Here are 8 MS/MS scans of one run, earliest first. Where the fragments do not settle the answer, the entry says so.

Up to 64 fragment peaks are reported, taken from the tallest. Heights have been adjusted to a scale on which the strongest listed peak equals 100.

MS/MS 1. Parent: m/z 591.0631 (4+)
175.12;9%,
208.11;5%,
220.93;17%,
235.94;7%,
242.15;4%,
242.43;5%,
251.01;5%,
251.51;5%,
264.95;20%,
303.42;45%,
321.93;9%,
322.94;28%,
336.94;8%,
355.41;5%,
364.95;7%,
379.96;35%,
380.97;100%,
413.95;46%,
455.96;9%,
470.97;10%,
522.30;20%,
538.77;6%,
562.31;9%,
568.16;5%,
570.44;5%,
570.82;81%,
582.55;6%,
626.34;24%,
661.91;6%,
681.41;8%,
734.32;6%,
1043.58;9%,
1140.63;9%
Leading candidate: QQQHTQTQLQPPQHHQLKR
Confidence in the match: 60%
Other contenders: something else 40%
Assigned peaks: 175.12 -> y1; 522.30 -> y8^2; 562.31 -> y9-NH3^2; 570.82 -> y9^2; 626.34 -> y10-NH3^2; 681.41 -> y5; 734.32 -> b6-NH3; 1043.58 -> y8; 1140.63 -> y9

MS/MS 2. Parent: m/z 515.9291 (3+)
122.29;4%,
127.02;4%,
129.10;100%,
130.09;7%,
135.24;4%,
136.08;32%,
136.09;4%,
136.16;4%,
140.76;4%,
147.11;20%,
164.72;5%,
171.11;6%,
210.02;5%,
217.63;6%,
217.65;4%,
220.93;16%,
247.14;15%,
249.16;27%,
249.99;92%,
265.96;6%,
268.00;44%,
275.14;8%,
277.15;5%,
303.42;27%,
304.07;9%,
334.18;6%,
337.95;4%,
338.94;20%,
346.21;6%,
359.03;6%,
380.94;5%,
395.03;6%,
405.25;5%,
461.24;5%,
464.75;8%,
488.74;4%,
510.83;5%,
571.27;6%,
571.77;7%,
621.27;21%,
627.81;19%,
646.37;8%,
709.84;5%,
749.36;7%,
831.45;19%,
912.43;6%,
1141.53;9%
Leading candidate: KYIGATYKC(+57.02)DAQK
Confidence in the match: 99%
Other contenders: none found
Assigned peaks: 129.10 -> y1-H2O; 130.09 -> y1-NH3; 136.08 -> imm Y; 147.11 -> y1; 275.14 -> b2-NH3; 334.18 -> int(YIG); 346.21 -> y3; 405.25 -> b3; 461.24 -> y4; 571.27 -> y10^2; 571.77 -> y10^2 13C; 621.27 -> y5; 627.81 -> y11^2; 749.36 -> y6; 912.43 -> y7; 1141.53 -> y10

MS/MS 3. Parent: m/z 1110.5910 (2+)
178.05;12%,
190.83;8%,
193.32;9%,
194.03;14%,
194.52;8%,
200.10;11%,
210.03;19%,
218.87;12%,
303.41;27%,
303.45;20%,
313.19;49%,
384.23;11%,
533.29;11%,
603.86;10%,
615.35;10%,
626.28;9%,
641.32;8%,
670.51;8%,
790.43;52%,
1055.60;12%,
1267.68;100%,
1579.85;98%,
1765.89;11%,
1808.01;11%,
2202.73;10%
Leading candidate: LAQAAADPSKPDQQLAAVQAAR
Confidence in the match: 90%
Other contenders: none found
Assigned peaks: 200.10 -> int(AQ); 313.19 -> b3; 384.23 -> b4; 615.35 -> y6; 641.32 -> b7; 790.43 -> y15^2; 1055.60 -> y10; 1267.68 -> y12; 1579.85 -> y15; 1765.89 -> y17

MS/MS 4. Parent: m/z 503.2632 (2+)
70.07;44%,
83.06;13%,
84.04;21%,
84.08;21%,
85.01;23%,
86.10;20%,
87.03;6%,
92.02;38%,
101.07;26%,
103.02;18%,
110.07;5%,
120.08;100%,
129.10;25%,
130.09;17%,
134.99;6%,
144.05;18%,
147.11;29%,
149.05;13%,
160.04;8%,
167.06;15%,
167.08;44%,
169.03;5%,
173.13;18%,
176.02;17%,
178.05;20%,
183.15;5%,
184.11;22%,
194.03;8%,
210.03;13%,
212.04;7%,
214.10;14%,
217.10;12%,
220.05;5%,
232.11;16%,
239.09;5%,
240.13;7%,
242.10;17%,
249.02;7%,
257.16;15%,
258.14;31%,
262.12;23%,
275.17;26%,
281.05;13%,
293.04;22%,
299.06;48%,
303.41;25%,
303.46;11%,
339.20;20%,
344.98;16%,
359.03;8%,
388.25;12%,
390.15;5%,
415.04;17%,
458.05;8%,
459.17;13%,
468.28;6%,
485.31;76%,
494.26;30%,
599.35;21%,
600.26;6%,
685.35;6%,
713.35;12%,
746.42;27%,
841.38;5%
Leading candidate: QMFNPLQK
Confidence in the match: 99%
Other contenders: none found
Assigned peaks: 70.07 -> imm P; 84.04 -> imm Q-NH3; 84.08 -> imm K-NH3; 86.10 -> imm L/I; 101.07 -> a1; 120.08 -> imm F; 129.10 -> y1-H2O; 130.09 -> y1-NH3; 147.11 -> y1; 232.11 -> a2; 242.10 -> b2-H2O; 257.16 -> y2-H2O; 258.14 -> y2-NH3; 262.12 -> int(FN); 275.17 -> y2; 339.20 -> int(PLQ); 388.25 -> y3; 390.15 -> b3-NH3; 468.28 -> y4-NH3; 485.31 -> y4; 494.26 -> precursor-H2O^2; 599.35 -> y5; 600.26 -> b5-H2O; 713.35 -> b6-H2O; 746.42 -> y6

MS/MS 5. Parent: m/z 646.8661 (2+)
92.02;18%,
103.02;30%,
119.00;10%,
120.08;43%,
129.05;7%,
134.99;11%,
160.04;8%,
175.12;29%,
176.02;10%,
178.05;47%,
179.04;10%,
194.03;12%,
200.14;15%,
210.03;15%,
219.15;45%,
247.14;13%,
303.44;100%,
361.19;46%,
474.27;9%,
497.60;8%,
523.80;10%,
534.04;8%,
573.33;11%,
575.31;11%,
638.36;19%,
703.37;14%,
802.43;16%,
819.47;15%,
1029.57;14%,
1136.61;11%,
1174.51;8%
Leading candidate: FVNIVQGFGRR
Confidence in the match: 99%
Other contenders: none found
Assigned peaks: 120.08 -> imm F; 175.12 -> y1; 219.15 -> a2; 247.14 -> b2; 361.19 -> b3; 474.27 -> b4; 523.80 -> y9^2; 573.33 -> b5; 575.31 -> y5-NH3; 638.36 -> precursor-NH3^2; 703.37 -> y6-NH3; 802.43 -> y7-NH3; 819.47 -> y7; 1029.57 -> y9-NH3

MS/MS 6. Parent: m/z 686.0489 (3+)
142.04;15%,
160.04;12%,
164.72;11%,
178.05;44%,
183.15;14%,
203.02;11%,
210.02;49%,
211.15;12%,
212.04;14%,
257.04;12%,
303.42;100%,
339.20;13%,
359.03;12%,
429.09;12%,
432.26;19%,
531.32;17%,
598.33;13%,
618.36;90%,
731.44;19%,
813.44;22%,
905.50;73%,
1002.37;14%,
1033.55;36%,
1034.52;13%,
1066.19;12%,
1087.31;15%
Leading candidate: IGITDDVVPIQSSLSVSAVR
Confidence in the match: 90%
Other contenders: none found
Assigned peaks: 183.15 -> int(PI-CO); 211.15 -> int(PI); 339.20 -> int(PIQ); 432.26 -> y4; 531.32 -> y5; 618.36 -> y6; 731.44 -> y7; 813.44 -> b8; 905.50 -> y9

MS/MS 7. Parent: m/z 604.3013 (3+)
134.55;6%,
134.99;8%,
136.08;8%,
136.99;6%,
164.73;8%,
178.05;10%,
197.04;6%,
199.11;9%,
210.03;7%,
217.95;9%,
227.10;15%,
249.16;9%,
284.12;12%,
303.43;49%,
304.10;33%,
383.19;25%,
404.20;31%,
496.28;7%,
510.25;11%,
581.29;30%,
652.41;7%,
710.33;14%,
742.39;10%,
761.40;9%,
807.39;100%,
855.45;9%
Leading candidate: IYTPGEVLMPEAGFMR
Confidence in the match: 90%
Other contenders: none found
Assigned peaks: 136.08 -> imm Y; 199.11 -> int(TP); 227.10 -> int(PE); 249.16 -> a2; 284.12 -> int(PGE); 383.19 -> int(PGEV); 404.20 -> y7^2; 496.28 -> int(PGEVL); 510.25 -> y4; 581.29 -> y5; 710.33 -> y6; 807.39 -> y7

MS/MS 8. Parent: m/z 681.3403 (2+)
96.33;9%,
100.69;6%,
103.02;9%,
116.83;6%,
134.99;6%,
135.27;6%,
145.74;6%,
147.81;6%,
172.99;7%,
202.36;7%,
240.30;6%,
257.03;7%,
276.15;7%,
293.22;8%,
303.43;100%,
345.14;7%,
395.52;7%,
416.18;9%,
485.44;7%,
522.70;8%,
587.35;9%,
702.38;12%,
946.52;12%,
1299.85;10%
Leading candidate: (+42.01)-STNAMIDLALDR
Confidence in the match: 90%
Other contenders: none found
Assigned peaks: 345.14 -> b3; 416.18 -> b4; 587.35 -> y5; 702.38 -> y6; 946.52 -> y8

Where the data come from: Organism(s): Drosophila virilis. Conditions of this sample: treatment: FLAG-only control pull-down; extract: anti-FLAG affinity purification, on-bead tryptic digest. enzyme=trypsin. MS instrument: Q Exactive HF | fragmentation: HCD.